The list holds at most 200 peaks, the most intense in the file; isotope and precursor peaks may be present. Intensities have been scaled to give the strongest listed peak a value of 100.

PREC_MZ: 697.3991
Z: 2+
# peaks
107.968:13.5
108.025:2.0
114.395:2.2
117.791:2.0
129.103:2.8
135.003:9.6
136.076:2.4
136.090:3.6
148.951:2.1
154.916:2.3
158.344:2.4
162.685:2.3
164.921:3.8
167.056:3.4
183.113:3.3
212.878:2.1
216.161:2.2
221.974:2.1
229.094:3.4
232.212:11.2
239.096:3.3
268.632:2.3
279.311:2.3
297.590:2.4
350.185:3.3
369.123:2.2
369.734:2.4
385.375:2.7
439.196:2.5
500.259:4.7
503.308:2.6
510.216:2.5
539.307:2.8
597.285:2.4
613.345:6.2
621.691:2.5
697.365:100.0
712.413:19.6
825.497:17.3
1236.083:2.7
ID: LNGGNLIVINPNR
Probability correct: 0.90
Formula: C60H104N20O18
Calculated monoisotopic mass: 1392.7837 Da
Mass error: -0.1 ppm
Matched intensity: 20%
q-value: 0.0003
Protein's organism: Mus musculus
Precursor neutral mass: 1392.784 Da
Residues whose order the peaks leave open: L1-L6, N10-R13
Peaks accounted for:
mz,ion
500.259,y4
613.345,y5
712.413,y6
825.497,y7
439.196,b5-17
229.094,int(NGG)

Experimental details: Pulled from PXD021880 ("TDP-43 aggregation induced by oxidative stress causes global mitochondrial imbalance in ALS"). Species sampled: Mus musculus. The protease used was trypsin. The instrument was Q Exactive HF. Note that fragments of known charge are reported as if singly charged.